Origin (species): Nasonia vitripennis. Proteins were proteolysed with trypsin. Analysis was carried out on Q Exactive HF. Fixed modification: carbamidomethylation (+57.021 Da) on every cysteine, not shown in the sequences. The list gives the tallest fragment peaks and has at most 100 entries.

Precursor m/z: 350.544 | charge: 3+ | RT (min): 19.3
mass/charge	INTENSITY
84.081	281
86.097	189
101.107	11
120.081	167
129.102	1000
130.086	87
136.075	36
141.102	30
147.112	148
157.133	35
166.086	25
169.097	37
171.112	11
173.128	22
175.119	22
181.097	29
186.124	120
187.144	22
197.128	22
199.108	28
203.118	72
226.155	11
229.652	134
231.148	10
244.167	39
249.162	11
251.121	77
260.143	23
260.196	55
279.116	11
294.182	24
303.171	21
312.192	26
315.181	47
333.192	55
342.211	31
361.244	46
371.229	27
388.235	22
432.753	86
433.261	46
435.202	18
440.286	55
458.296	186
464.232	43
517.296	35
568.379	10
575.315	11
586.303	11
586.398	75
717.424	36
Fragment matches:
147.112  y1 +K
260.196  y2 +L
361.244  y3 +T
458.296  y4 +P
229.652  y4^2+
432.753  y7^2+ +FMK
186.124  b2 +GK
333.192  b3 +F
464.232  b4 +M
129.102  y1-H2O
130.086  y1-NH3
440.286  y4-H2O
568.379  y5-H2O
169.097  b2-NH3
315.181  b3-H2O
171.112  int. PT-CO
181.097  int. PT-H2O
199.108  int. PT
226.155  int. KP
251.121  int. FM-CO
260.143  int. MK
279.116  int. FM
294.182  int. PTL-H2O
312.192  int. PTL
84.081  imm K-NH3
86.097  imm L/I
101.107  imm K
120.081  imm F
Best hit: GKFMKPTLK
Match confidence: near certain, 99%
PTMs: none | Calculated monoisotopic mass: 1048.6103 Da | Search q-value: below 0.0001 | Observed mass: 1048.610 Da | Residues the ladder does not order: G1-K2